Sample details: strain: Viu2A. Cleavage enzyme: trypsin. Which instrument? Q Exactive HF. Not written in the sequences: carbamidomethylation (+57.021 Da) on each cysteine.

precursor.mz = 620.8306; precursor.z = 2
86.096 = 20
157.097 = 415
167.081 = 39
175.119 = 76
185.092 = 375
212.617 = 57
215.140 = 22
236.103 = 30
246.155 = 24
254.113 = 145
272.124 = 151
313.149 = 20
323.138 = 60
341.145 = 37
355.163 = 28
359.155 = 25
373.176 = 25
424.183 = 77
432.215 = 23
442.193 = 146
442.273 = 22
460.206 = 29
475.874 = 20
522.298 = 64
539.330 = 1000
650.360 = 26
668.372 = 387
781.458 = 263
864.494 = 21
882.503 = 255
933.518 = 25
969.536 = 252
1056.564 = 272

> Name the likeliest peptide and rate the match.
SPSSTIEPPVAR (confidence 99%)

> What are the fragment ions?
  175.119 y1
  246.155 y2
  442.273 y4
  539.330 y5
  668.372 y6
  781.458 y7
  882.503 y8
  969.536 y9
  1056.564 y10
  185.092 b2
  272.124 b3
  359.155 b4
  460.206 b5
  522.298 y5-NH3
  650.360 y6-H2O
  864.494 y8-H2O
  167.081 b2-H2O
  254.113 b3-H2O
  341.145 b4-H2O
  442.193 b5-H2O
  157.097 a2
  215.140 int(TI)
  86.096 immonium L/I

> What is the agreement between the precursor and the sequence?
The calculated m/z is 620.8302, so the error is +0.6 ppm.